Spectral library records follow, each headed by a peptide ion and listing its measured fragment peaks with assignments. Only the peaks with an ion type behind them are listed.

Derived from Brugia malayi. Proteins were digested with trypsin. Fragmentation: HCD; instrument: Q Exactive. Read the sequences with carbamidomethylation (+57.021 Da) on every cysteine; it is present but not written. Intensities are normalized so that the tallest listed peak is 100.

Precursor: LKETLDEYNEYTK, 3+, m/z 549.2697
102.0547	25	immonium E
129.1017	62	y(1)-H2O+
130.0857	18	y(1)-NH3+
136.0750	100	immonium Y
147.1121	23	y(1)+
242.1853	7	b(2)+
248.1591	20	y(2)+
371.2268	5	b(3)+
407.1539	10	int. EYN
411.2214	15	y(3)+
472.2747	6	b(4)+
522.2543	7	y(4)-H2O+
540.2637	13	y(4)+
654.3054	28	y(5)+
700.3862	7	b(6)+
812.3940	6	b(7)-NH3+
817.3671	17	y(6)+
829.4264	10	b(7)+
Conf.: 0.99

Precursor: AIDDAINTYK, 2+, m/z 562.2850
129.1018	10	y(1)-H2O+
130.0858	8	y(1)-NH3+
136.0751	9	immonium Y
147.1122	11	y(1)+
157.1329	100	a(2)+
159.0757	3	int. DA-CO
185.1277	21	b(2)+
187.0706	2	int. DA
188.1022	2	int. NT-CO
198.0864	4	int. NT-H2O
201.1223	2	int. ID-CO
203.0653	5	int. DD-CO
216.0969	7	int. NT
228.1332	3	int. IN
229.1174	4	int. ID
231.0601	18	int. DD
237.1222	5	int. TY-CO
265.1167	1	int. TY
282.1432	2	b(3)-H2O+
292.1640	1	y(2)-H2O+
299.1693	1	int. AIN
300.1537	5	b(3)+
302.0967	18	int. DDA
310.1746	9	y(2)+
311.1711	1	int. INT-H2O
329.1799	2	int. INT
344.1417	1	int. IDD
361.1495	2	int. NTY-H2O
379.1588	1	int. NTY
387.1855	1	a(4)+
397.1700	1	b(4)-H2O+
411.2216	8	y(3)+
415.1803	4	b(4)+
486.2171	2	b(5)+
507.2538	2	y(4)-H2O+
508.2375	4	y(4)-NH3+
525.2643	12	y(4)+
638.3477	7	y(5)+
709.3843	8	y(6)+
824.4105	11	y(7)+
921.4276	3	y(8)-H2O+
922.4190	2	y(8)-NH3+
939.4376	53	y(8)+
Conf.: 0.99